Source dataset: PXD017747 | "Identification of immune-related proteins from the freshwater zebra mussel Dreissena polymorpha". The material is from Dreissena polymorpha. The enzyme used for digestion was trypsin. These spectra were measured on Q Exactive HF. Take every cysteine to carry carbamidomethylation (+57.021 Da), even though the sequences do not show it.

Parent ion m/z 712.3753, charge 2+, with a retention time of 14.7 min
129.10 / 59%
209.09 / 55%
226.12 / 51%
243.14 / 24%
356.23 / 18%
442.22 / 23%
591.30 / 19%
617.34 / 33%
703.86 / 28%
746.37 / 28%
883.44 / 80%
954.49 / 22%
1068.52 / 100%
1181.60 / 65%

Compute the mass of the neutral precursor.
Computed: 1422.736 Da. Method: (m/z − 1.00728) × 2.

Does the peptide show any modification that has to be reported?
None to report.

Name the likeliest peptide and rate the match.
NKLNAHESQLNR, 99%

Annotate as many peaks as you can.
226.12: b(2)-NH3 | 243.14: b(2) | 356.23: b(3) | 442.22: y(7)(2+) | 591.30: y(10)(2+) | 617.34: y(5) | 703.86: p-NH3(2+) | 746.37: y(6) | 883.44: y(7) | 954.49: y(8) | 1068.52: y(9) | 1181.60: y(10)

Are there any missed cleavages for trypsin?
Uncut after K2; total 1.

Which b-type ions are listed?
b2 and b3.